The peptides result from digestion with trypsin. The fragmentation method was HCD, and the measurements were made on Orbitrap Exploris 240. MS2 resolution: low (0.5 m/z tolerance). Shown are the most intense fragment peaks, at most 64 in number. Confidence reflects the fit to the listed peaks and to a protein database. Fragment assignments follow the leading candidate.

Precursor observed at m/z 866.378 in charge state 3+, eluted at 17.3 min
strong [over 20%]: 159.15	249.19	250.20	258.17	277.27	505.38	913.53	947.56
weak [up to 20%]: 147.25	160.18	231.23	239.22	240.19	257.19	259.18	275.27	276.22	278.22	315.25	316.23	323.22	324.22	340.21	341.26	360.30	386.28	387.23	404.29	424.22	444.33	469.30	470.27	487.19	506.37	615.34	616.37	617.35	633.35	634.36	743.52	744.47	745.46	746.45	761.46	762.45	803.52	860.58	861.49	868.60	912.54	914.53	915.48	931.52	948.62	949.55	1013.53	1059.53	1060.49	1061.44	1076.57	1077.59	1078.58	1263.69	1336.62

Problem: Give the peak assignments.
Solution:
| m/z | ion |
|---|---|
| 147.25 | y1 |
| 275.27 | y2 |
| 404.29 | y3 |
| 505.38 | y4 |
| 633.35 | y5 |
| 761.46 | y6 |
| 860.58 | y7 |
| 947.56 | y8 |
| 1076.57 | y9 |
| 277.27 | b2 |
| 424.22 | b3 |
| 257.19 | y2-H2O |
| 258.17 | y2-NH3 |
| 386.28 | y3-H2O |
| 615.34 | y5-H2O |
| 616.37 | y5-NH3 |
| 743.52 | y6-H2O |
| 744.47 | y6-NH3 |
| 1059.53 | y9-NH3 |
| 249.19 | a2 |
| 159.15 | imm(W) |
| 1060.49 | y9-NH3 13C |

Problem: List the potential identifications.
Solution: YIM[Oxidation]DNSHQQSDWESVQQTEQK [0.98]

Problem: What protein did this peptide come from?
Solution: Bee antiviral protein-1 (bap-1, A0A222LPT2), residues 1262 to 1282 (shared; other genes: 1).

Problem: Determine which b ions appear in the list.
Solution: b2 and b3.